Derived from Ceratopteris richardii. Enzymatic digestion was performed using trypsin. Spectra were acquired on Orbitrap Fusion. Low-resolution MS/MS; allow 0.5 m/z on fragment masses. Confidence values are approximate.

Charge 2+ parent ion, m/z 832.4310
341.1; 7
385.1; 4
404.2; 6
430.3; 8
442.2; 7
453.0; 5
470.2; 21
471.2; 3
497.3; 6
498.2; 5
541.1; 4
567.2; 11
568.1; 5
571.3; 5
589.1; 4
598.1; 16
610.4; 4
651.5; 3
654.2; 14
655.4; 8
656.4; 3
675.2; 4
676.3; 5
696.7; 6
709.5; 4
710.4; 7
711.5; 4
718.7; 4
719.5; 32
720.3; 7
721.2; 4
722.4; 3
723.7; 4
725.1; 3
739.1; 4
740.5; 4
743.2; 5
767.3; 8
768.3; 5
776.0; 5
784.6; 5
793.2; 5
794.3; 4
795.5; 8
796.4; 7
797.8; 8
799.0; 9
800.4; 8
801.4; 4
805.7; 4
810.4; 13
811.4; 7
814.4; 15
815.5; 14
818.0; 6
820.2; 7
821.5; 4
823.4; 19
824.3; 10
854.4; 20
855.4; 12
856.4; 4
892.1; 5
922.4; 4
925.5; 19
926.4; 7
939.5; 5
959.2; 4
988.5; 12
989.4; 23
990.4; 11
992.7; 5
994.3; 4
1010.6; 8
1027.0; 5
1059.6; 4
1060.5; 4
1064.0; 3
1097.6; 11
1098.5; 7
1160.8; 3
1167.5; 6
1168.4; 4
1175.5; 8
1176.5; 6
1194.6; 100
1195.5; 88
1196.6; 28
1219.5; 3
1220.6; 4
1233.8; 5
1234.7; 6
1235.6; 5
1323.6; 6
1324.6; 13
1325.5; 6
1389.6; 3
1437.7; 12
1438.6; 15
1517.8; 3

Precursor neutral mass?
The expression (m/z − 1.00728) × 2 evaluates to 1662.847 Da.

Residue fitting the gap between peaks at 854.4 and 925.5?
Difference 71.1, in line with alanine (A) (residue mass 71.0).

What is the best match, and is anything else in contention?
IINEPTAASLSYGAEK
Posterior probability: 99%

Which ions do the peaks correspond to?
{"404.2": "y4", "654.2": "y6", "767.3": "y7", "854.4": "y8", "925.5": "y9", "1194.6": "y12", "598.1": "y12++", "1323.6": "y13", "1437.7": "y14", "719.5": "y14++", "341.1": "b3", "470.2": "b4", "810.4": "b8", "1010.6": "b10", "1517.8": "b15", "442.2": "a4", "567.2": "y5 or b5", "1097.6": "y11 or b11", "823.4": "precursor-H2O++", "471.2": "b4 isotope", "768.3": "y7 isotope", "811.4": "b8 isotope", "855.4": "y8 isotope", "926.4": "y9 isotope", "1195.5": "y12 isotope"}